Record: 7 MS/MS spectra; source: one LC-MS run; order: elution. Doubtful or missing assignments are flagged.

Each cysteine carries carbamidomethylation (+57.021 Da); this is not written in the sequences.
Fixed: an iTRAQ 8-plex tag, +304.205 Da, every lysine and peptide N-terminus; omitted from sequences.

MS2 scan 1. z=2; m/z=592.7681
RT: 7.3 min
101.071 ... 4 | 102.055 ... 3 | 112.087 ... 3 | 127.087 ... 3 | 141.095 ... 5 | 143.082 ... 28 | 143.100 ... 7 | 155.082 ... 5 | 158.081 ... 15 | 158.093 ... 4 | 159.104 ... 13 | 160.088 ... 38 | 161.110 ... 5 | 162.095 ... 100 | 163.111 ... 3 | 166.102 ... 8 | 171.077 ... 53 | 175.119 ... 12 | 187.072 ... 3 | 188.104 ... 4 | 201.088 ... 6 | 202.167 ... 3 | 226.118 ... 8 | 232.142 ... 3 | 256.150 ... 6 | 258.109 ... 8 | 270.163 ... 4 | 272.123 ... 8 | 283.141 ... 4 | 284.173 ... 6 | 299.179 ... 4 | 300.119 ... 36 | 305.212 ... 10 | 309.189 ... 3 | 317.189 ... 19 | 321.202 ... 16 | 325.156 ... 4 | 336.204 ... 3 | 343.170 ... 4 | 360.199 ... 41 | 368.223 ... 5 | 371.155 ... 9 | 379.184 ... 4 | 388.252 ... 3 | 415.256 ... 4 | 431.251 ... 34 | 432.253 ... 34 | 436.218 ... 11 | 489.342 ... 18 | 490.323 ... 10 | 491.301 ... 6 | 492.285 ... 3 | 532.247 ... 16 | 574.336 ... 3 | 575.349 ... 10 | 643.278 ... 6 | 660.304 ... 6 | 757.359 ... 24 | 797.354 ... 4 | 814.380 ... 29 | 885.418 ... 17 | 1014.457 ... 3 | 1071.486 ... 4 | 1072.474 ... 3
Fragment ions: no ion series assigned
Possible peptides: unidentified

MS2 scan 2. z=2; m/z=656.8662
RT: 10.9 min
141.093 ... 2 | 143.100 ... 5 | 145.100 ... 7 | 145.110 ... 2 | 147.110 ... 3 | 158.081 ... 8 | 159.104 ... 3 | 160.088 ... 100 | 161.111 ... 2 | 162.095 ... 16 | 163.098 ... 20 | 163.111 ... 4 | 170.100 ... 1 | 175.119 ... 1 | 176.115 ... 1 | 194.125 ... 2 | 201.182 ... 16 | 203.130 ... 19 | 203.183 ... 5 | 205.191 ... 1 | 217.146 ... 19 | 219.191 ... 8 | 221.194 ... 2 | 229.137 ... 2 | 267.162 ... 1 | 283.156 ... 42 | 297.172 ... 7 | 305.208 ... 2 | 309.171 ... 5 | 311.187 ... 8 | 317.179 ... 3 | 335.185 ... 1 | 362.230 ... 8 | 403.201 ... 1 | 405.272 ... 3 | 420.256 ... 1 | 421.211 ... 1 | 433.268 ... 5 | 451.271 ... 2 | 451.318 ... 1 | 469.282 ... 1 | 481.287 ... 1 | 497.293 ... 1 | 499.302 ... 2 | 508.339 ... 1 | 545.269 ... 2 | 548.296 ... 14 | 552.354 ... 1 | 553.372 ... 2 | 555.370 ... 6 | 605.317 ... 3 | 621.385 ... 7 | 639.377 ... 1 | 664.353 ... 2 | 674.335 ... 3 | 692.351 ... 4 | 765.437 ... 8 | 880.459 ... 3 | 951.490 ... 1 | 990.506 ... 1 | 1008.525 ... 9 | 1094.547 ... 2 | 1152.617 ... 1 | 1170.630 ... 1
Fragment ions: 451.318 -> y1, 508.339 -> y2, 951.490 -> y6, 362.230 -> b1, 605.317 -> b3, 305.208 -> cleaved tag
Possible peptides:
#1 GQDAEGK (doubtful, 35%)

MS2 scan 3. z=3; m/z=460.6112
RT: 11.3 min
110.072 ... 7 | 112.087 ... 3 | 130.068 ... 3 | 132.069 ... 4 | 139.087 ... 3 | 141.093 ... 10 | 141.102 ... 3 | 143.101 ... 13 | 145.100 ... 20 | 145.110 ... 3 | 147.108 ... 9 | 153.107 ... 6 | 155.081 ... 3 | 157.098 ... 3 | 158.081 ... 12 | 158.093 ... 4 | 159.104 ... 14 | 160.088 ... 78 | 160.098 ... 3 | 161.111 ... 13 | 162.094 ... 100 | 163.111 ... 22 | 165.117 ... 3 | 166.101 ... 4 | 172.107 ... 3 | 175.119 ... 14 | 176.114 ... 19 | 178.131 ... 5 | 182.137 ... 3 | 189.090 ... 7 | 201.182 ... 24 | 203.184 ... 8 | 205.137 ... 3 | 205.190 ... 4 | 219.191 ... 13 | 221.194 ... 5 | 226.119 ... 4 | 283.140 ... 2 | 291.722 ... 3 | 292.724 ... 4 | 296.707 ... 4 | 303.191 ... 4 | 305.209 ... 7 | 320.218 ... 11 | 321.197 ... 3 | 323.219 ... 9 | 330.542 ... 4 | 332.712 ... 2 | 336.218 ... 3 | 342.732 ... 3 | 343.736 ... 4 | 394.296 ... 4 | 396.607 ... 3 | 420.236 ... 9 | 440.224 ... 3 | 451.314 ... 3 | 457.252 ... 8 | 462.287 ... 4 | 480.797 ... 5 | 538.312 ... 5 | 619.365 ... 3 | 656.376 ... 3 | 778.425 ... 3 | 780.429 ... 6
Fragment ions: no ion series assigned
Possible peptides: not identified

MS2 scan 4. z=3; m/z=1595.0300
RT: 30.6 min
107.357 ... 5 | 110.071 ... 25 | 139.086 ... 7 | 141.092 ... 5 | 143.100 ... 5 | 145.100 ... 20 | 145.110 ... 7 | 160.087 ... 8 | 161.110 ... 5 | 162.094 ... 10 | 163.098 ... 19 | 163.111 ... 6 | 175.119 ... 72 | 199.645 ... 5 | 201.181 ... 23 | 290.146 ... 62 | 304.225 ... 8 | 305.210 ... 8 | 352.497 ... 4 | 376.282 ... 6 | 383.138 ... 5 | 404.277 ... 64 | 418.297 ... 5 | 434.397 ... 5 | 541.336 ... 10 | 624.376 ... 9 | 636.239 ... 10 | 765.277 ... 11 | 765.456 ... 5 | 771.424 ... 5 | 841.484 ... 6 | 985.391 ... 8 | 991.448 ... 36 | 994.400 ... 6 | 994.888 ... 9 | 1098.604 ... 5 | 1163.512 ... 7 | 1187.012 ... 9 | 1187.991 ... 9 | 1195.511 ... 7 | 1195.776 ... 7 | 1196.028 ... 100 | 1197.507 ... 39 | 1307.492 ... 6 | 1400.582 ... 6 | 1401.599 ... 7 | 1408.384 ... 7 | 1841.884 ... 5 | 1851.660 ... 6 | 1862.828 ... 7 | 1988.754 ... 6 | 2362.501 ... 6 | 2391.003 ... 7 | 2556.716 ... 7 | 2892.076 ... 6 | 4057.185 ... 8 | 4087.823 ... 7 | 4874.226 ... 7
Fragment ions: no ion series assigned
Possible peptides: unknown

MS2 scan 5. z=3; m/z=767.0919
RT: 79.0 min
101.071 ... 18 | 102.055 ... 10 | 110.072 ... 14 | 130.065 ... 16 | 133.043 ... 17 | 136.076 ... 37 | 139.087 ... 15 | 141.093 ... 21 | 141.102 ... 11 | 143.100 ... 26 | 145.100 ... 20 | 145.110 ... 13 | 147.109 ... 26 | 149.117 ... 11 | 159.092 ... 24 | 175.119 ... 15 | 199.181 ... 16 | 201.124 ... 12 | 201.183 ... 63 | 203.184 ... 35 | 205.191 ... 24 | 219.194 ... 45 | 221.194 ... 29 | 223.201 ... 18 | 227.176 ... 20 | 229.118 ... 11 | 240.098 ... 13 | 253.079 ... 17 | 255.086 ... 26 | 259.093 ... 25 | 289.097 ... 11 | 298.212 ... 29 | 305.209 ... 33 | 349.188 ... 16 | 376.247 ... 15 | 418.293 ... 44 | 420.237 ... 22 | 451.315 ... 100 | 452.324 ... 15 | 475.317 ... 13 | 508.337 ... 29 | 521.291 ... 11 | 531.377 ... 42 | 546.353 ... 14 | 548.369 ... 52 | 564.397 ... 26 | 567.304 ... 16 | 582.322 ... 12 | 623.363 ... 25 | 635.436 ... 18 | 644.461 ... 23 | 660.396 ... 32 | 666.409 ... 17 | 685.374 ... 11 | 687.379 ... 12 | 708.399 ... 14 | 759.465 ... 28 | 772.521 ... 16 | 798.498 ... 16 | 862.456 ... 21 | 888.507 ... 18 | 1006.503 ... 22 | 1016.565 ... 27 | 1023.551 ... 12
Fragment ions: no ion series assigned
Possible peptides: not identified

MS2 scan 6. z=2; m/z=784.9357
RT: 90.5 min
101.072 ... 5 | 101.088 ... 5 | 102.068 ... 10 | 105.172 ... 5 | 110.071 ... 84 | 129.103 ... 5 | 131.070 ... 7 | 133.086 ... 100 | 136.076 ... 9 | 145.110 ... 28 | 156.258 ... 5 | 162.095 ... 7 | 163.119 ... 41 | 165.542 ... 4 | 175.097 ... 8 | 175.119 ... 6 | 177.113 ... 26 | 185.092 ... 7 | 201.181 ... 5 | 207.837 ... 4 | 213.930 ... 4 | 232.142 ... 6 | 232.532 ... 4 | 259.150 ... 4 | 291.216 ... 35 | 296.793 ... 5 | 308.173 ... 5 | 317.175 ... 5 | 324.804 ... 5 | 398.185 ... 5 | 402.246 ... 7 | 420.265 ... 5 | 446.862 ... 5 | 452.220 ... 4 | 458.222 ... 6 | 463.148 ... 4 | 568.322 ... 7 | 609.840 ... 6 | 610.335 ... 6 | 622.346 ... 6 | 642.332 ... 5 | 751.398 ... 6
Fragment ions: no ion series assigned
Possible peptides: none found

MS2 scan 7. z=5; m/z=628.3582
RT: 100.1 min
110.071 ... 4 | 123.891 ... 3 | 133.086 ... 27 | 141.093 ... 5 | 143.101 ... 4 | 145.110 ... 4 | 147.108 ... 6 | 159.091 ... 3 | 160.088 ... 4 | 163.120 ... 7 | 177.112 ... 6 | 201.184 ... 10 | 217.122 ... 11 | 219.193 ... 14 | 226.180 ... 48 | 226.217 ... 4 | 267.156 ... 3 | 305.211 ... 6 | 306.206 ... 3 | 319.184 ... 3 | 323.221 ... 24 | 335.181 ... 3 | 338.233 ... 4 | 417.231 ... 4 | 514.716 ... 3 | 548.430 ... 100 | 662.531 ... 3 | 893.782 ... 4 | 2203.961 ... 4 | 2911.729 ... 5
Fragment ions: no ion series assigned
Possible peptides: unassigned

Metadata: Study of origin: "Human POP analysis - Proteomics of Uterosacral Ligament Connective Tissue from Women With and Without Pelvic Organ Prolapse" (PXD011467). The origin of the sample is Homo sapiens. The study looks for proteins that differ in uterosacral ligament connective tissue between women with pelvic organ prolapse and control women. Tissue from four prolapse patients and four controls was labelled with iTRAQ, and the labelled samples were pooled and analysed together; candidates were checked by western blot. Sample conditions: material: uterosacral ligament connective tissue. The sample was digested using trypsin. Instrument of acquisition: Q Exactive.